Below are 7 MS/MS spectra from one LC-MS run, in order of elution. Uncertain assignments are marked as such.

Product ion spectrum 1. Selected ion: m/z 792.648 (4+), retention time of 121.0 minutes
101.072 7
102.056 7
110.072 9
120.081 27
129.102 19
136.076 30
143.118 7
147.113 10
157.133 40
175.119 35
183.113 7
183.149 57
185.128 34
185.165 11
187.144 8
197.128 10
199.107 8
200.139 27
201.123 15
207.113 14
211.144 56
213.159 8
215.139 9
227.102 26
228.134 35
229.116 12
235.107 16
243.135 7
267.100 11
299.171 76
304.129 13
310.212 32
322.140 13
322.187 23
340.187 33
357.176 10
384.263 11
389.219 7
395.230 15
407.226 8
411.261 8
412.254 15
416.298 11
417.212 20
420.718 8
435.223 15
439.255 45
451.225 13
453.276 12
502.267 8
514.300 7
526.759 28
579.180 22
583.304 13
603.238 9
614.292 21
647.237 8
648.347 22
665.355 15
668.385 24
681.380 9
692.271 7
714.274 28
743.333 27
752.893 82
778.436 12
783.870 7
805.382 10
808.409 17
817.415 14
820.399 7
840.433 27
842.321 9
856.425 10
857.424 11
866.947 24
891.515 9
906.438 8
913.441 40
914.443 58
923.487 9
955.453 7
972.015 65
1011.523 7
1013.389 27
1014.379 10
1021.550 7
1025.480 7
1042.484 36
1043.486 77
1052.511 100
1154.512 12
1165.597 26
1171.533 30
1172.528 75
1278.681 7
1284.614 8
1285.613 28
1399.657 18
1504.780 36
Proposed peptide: YASIC[Trioxidation]QQNGIVPIVEPEILPDGDHDLKR (prob. 0.85)
Molecular formula: C137H219N37O47S
Matched intensity: 44%
Residues whose order the peaks leave open: Y1-A2, C5-Q6, Q7-G9, P16-E17, G22-D23, H24-D25, L26-K27
Annotation: Imm-Q at 101.072, Imm-E at 102.056, Imm-H at 110.072, Imm-Y at 136.076, y_1 at 175.119, y_3-NH3 2+ at 200.139, a_2 at 207.113, b_2 at 235.107, b_3-H2O at 304.129, IVP internal at 310.212, b_3 at 322.140, PEI internal at 340.187, a_4 at 407.226, y_3 at 416.298, b_4-H2O at 417.212, y_7 2+ at 420.718, b_4 at 435.223, PIVE internal at 439.255, y_13 3+ at 502.267, y_4-NH3 at 514.300, y_9 2+ at 526.759, y_10 2+ at 583.304, y_17 3+ at 648.347, PIVEPE internal at 665.355, y_5 at 668.385, b_6 at 714.274, y_13 2+ at 752.893, y_14-H2O 2+ at 808.409, y_14 2+ at 817.415, y_7 at 840.433, y_15 2+ at 866.947, y_16 2+ at 923.487, y_8 at 955.453, y_17 2+ at 972.015, b_9 at 1013.389, y_18 2+ at 1021.550, y_9 at 1052.511, y_10 at 1165.597, y_11 at 1278.681, y_13 at 1504.780

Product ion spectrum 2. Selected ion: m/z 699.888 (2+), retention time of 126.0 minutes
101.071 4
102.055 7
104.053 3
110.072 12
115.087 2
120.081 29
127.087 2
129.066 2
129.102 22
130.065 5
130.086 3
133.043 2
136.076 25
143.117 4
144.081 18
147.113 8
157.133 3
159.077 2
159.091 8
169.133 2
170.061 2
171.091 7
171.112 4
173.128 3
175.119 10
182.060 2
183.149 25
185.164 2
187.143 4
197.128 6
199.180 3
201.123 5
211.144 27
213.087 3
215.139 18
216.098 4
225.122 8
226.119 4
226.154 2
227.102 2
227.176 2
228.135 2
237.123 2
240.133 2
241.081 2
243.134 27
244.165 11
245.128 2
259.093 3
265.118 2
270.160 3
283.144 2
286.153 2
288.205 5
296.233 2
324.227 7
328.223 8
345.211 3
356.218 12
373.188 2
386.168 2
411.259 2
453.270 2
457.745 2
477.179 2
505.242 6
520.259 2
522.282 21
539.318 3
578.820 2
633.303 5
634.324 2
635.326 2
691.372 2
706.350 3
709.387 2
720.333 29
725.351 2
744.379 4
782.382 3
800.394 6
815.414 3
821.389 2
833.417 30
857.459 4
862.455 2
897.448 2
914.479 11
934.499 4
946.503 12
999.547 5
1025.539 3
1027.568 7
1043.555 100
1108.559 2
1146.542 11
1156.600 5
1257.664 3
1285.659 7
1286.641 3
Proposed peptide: [Formyl]-TIIPLISQC[Carbamidomethyl]TPK (prob. 0.80) or T[Formyl]IIPLISQC[Carbamidomethyl]TPK (prob. 0.05)
Annotation (best match): Imm-Q at 101.071, a_1 at 102.055, y_1-H2O at 129.102, y_1-NH3 at 130.086, Imm-C(cam) at 133.043, y_1 at 147.113, IS-CO internal at 173.128, IP-CO internal at 183.149, II-CO internal at 199.180, IS internal at 201.123, IP internal at 211.144, a_2 at 215.139, SQ internal at 216.098, b_2-H2O at 225.122, y_2-H2O at 226.154, II internal at 227.176, b_2 at 243.134, y_2 at 244.165, IIP internal at 324.227, a_3 at 328.223, y_3 at 345.211, b_3 at 356.218, PLIS internal at 411.259, b_4 at 453.270, SQC[Carbamidomethyl]T internal at 477.179, y_4 at 505.242, y_9 2+ at 522.282, PLISQ internal at 539.318, y_10 2+ at 578.820, y_5 at 633.303, precursor-NH3 2+ at 691.372, y_6 at 720.333, y_7-H2O at 815.414, y_7 at 833.417, y_8 at 946.503, y_9-H2O at 1025.539, y_9 at 1043.555

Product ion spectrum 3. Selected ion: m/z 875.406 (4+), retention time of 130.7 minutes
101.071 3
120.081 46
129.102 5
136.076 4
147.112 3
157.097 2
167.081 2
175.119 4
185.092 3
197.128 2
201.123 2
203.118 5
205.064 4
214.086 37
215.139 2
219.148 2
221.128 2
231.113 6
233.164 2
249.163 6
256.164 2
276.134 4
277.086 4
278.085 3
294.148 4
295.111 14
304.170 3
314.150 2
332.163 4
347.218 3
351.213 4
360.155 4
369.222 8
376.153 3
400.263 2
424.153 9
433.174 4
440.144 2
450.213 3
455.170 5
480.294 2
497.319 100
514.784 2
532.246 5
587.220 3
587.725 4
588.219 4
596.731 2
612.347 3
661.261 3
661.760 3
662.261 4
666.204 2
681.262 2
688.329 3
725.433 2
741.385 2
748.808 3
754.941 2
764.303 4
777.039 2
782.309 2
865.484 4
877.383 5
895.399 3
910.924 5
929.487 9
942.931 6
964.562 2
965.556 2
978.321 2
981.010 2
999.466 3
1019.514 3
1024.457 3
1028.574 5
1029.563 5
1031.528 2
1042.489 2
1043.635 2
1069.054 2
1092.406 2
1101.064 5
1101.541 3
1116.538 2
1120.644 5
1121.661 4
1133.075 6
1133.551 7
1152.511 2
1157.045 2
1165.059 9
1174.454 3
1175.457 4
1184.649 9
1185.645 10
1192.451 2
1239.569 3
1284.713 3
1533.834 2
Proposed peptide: FRC[Trioxidation]PETLFQPSFIGMESAGIHETTYNSIM[Oxidation]K (prob. 0.40)
Annotation: Imm-Q at 101.071, Imm-F at 120.081, y_1-H2O at 129.102, Imm-Y at 136.076, y_1 at 147.112, y_2 at 294.148, PSF-H2O internal at 314.150, PSF internal at 332.163, b_3 at 455.170, b_5 at 681.262, b_6-H2O at 764.303, y_21 3+ at 777.039, b_6 at 782.309, b_7-H2O at 877.383, b_7 at 895.399, y_17-CH4SO 2+ at 910.924, y_17 2+ at 942.931, y_18 2+ at 999.466, b_8-H2O at 1024.457, y_20 2+ at 1116.538, b_9-H2O at 1152.511, y_21 2+ at 1165.059, y_10 at 1239.569

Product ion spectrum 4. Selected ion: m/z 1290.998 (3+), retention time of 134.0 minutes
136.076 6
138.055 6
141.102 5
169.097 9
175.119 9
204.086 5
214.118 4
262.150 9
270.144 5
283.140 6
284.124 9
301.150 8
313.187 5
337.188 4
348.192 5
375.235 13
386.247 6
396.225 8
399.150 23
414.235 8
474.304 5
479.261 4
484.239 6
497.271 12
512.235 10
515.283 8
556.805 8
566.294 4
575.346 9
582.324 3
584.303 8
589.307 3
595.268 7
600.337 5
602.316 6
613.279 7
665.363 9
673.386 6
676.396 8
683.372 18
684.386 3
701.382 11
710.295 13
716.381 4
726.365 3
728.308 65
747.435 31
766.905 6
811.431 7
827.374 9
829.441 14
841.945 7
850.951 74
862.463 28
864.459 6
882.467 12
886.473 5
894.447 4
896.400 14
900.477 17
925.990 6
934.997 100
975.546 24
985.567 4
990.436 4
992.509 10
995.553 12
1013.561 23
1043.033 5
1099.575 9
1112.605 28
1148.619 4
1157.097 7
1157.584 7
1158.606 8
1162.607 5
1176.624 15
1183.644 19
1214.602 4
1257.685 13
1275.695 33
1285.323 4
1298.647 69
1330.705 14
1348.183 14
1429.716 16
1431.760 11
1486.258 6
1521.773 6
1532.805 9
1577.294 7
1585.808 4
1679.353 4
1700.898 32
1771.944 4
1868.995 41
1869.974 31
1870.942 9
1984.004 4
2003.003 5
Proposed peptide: [Formyl]-KGSITSVQAIYVPADDLTDPAPATTFAHLDATTVLSR (prob. 0.65) or K[Formyl]GSITSVQAIYVPADDLTDPAPATTFAHLDATTVLSR (prob. 0.25)
Annotation (best match): Imm-Y at 136.076, PA-CO internal at 141.102, PA internal at 169.097, y_1 at 175.119, b_2 at 214.118, y_2 at 262.150, PAT internal at 270.144, b_3-H2O at 283.140, b_3-NH3 at 284.124, b_3 at 301.150, QAI internal at 313.187, PAPA internal at 337.188, AIY internal at 348.192, y_3 at 375.235, b_4-H2O at 396.225, PADD internal at 399.150, b_4 at 414.235, y_4 at 474.304, b_5-H2O at 497.271, PADDL internal at 512.235, b_5 at 515.283, y_10 2+ at 556.805, y_5 at 575.346, b_6-H2O at 584.303, b_6 at 602.316, PADDLT internal at 613.279, a_7 at 673.386, y_6 at 676.396, b_7-H2O at 683.372, b_7 at 701.382, y_13 2+ at 716.381, y_7 at 747.435, y_14 2+ at 766.905, b_8-H2O at 811.431, b_8 at 829.441, y_16-H2O 2+ at 841.945, y_16 2+ at 850.951, y_8 at 862.463, b_9-H2O at 882.467, y_17 2+ at 886.473, b_9 at 900.477, y_18-H2O 2+ at 925.990, y_18 2+ at 934.997, y_9 at 975.546, a_10 at 985.567, y_19 2+ at 992.509, b_10-H2O at 995.553, b_10 at 1013.561, y_20 2+ at 1043.033, y_21 2+ at 1099.575, y_10 at 1112.605, y_22 2+ at 1157.097, b_11-H2O at 1158.606, b_11 at 1176.624, y_11 at 1183.644, y_23 2+ at 1214.602, b_12-H2O at 1257.685, b_12 at 1275.695, precursor-NH3 3+ at 1285.323, y_25 2+ at 1298.647, y_12 at 1330.705, y_26 2+ at 1348.183, y_27 2+ at 1429.716, y_13 at 1431.760, y_28 2+ at 1486.258, y_29 2+ at 1521.773, y_14 at 1532.805, y_30-NH3 2+ at 1577.294, y_30 2+ at 1585.808, y_16 at 1700.898, y_17 at 1771.944, y_18 at 1868.995, b_18-H2O at 1869.974, b_18-NH3 at 1870.942, y_19 at 1984.004, b_19 at 2003.003

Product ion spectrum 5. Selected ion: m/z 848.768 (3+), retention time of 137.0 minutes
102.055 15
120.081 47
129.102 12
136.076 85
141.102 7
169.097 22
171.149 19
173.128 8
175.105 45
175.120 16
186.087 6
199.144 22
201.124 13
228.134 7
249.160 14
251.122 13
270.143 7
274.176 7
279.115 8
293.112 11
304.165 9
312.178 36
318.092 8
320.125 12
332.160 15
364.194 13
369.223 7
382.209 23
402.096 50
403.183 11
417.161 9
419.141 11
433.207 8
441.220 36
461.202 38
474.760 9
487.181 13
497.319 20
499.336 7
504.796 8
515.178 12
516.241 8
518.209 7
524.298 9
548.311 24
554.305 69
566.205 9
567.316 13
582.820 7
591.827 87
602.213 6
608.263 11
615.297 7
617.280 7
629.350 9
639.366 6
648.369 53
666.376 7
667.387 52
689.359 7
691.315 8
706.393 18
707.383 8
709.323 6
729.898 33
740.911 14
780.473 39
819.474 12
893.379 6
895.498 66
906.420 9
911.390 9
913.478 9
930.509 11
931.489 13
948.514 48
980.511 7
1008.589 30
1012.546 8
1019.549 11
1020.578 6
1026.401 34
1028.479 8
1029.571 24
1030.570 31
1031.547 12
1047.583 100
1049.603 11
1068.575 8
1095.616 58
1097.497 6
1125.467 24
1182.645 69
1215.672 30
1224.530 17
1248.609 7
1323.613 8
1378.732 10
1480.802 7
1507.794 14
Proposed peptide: [Formyl]-KGPAPLNLEVPAYEFTSDDVVVVG (prob. 0.25)
Annotation: Imm-E at 102.055, Imm-F at 120.081, a_1 at 129.102, Imm-Y at 136.076, y_2 at 175.105, y_3 at 274.176, SDD internal at 318.092, PAY internal at 332.160, b_4-H2O at 364.194, b_4 at 382.209, SDDV internal at 417.161, TSDD internal at 419.141, PAYE internal at 461.202, b_9 2+ at 474.760, b_10 2+ at 524.298, PLNLE internal at 567.316, b_7-NH3 at 689.359, b_7 at 706.393, PAYEFT internal at 709.323, b_8 at 819.474, b_9-H2O at 930.509, b_9-NH3 at 931.489, b_9 at 948.514, b_19-NH3 2+ at 1028.479, b_10-H2O at 1029.571, b_10-NH3 at 1030.570, b_10 at 1047.583, b_12 at 1215.672, b_13 at 1378.732, b_14 at 1507.794

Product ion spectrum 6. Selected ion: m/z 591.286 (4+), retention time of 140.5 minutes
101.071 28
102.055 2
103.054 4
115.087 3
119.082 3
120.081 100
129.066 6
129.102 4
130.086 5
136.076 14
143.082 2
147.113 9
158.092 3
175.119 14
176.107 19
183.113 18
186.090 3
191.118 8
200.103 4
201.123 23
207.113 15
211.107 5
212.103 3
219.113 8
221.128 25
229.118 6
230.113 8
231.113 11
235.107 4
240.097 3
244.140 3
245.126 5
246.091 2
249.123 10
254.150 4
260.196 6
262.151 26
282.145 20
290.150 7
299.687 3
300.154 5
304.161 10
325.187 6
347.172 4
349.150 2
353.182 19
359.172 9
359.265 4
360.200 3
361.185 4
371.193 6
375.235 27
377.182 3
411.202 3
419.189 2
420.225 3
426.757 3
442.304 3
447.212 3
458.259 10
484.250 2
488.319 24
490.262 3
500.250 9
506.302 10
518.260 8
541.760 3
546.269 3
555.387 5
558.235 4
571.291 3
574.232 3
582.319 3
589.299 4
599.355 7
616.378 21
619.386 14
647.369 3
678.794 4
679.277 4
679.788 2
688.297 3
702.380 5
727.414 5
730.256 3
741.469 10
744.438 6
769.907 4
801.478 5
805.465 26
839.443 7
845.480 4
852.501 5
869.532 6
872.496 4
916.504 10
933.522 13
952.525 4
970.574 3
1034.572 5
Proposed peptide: EVAAFAQFGSDLDAATQQLLSR + an aluminium ion in place of three protons (+23.958 Da) (site open) (prob. 0.90)
Annotation: Imm-Q at 101.071, a_1 at 102.055, AA-CO internal at 115.087, Imm-F at 120.081, AA internal at 143.082, y_1-NH3 at 158.092, y_1 at 175.119, AF-CO internal at 191.118, AQ internal at 200.103, a_2 at 201.123, b_2-H2O at 211.107, TQ-H2O internal at 212.103, AF internal at 219.113, b_2 at 229.118, TQ internal at 230.113, y_2-H2O at 244.140, y_2-NH3 at 245.126, y_2 at 262.151, b_3-H2O at 282.145, AAF internal at 290.150, y_5-H2O 2+ at 299.687, b_3 at 300.154, FAQ internal at 347.172, b_4-H2O at 353.182, AAFA internal at 361.185, b_4 at 371.193, y_3 at 375.235, y_4 at 488.319, a_5 at 490.262, b_5-H2O at 500.250, b_5 at 518.260, b_6-H2O at 571.291, b_6 at 589.299, y_5-NH3 at 599.355, y_5 at 616.378, y_6-NH3 at 727.414, y_6 at 744.438, y_7 at 845.480

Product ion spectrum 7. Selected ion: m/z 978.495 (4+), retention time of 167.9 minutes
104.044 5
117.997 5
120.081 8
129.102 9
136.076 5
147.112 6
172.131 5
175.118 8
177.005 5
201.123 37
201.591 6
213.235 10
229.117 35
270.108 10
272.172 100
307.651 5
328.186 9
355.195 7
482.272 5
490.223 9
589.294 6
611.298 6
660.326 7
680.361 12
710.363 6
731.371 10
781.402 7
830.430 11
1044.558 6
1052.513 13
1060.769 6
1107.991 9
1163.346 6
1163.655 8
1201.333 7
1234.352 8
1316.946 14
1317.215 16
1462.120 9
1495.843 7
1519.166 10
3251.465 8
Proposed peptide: KAEIGIAMGSGTAVAKTASEMVLADDNFSTIVAAVEEGR as its M+1 isotope (prob. 0.60)
Annotation: Imm-F at 120.081, y_1 at 175.118, y_4 at 490.223, y_5 at 589.294, y_6 at 660.326, y_7 at 731.371, y_8 at 830.430, y_10 at 1044.558

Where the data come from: Species: Mus musculus. Conditions of this sample: genotype: wild type; material: skeletal muscle; extract: integral membrane fraction (carbonate-extracted); time: adult. Proteolysis: trypsin.